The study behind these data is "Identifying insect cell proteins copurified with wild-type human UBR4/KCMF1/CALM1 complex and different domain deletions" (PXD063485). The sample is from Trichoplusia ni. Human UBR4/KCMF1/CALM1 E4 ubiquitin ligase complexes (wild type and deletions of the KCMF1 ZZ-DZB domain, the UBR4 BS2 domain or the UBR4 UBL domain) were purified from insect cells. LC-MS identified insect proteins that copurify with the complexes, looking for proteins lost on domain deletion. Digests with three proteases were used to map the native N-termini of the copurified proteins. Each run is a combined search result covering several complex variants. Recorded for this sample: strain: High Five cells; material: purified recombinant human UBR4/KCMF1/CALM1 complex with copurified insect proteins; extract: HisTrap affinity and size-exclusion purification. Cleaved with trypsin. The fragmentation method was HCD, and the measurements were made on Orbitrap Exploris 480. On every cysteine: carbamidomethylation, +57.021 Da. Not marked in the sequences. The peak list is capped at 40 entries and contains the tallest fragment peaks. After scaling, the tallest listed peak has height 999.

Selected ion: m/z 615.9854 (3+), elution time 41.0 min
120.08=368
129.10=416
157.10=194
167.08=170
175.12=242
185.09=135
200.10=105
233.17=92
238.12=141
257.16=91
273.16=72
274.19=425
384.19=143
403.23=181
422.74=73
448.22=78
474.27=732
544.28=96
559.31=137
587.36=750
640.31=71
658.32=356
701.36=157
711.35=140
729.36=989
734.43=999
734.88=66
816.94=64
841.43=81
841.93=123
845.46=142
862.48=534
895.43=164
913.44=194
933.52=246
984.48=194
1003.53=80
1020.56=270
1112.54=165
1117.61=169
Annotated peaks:
y1 175.12
y2 274.19
y3 403.23
y4 474.27
y5 587.36
y6 734.43
y7 862.48
y8 933.52
y9 1020.56
y10 1117.61
y10++ 559.31
b6 544.28
b8 658.32
b9 729.36
b11 913.44
b12 984.48
b13 1112.54
y2-NH3 257.16
y7-NH3 845.46
y7-H2O++ 422.74
y9-NH3 1003.53
b8-H2O 640.31
b9-H2O 711.35
b11-H2O 895.43
b11-H2O++ 448.22
a9 701.36
int. PS-CO 157.10
int. PS-H2O 167.08
int. PS 185.09
int. AQ 200.10
int. PSAQ 384.19
imm(F) 120.08
Likeliest peptide: KTDAGAGGAPSAQFLAEVR, probability 0.99
Modified residues: none; Elemental formula: C79H128N24O27; Monoisotopic mass: 1844.9381 Da; Mass error: -2.0 ppm; Intensity explained: 89%; Cleavages seen: 12 of 18; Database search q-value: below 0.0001; From protein: Protein ERGIC-53 (LOC113500159, A0A7E5W8Y5); Protein positions: 414-432; Neutral mass: 1844.934 Da